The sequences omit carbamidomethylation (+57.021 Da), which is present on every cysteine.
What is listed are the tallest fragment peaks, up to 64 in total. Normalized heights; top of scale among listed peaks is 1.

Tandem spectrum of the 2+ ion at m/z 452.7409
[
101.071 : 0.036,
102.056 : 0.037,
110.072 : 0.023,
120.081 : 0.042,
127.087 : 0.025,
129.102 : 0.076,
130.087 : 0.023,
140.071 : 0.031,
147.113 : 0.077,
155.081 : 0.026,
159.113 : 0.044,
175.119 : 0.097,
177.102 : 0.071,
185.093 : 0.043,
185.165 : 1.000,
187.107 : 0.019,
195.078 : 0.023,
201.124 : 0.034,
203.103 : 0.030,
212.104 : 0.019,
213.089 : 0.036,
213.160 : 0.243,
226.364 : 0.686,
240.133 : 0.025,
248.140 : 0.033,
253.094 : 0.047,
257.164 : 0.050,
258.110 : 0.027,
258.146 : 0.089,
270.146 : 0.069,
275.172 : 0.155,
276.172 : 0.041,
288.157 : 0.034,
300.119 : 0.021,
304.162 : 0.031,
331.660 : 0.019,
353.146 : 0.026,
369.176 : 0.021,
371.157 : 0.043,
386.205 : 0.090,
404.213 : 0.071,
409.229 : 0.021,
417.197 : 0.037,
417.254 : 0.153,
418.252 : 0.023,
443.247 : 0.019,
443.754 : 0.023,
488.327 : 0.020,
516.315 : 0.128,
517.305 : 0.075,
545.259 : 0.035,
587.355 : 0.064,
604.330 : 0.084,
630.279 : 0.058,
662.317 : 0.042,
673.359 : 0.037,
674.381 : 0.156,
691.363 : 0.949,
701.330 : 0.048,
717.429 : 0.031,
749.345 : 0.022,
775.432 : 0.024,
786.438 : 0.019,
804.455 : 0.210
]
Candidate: ETSAVLER [good]
Modified residues: none
Formula: C37H65N11O15
Bond coverage: 6 of 7
From protein: Phosphatase and actin regulator 2 (PHACTR2, O75167)
Residues: 57-64
Taxon: Homo sapiens
Neutral mass: 903.467 Da
Residues the ladder does not order: V5-L6
Annotation: 674.381 is y6; 516.315 is y4; 175.119 is y1; 587.355 is y5; 371.157 is b4-H2O; 102.056 is a1; 213.089 is b2-H2O; 304.162 is y2; 203.103 is a2; 775.432 is y7; 300.119 is b3-H2O

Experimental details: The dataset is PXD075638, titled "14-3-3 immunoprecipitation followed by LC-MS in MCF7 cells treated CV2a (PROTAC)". The specimen is from Homo sapiens. Experimental condition: strain: MCF7; material: cells; extract: pan-14-3-3 immunoprecipitation. Proteins were proteolysed with trypsin. Spectra were acquired by HCD fragmentation; the instrument was Orbitrap Exploris 480.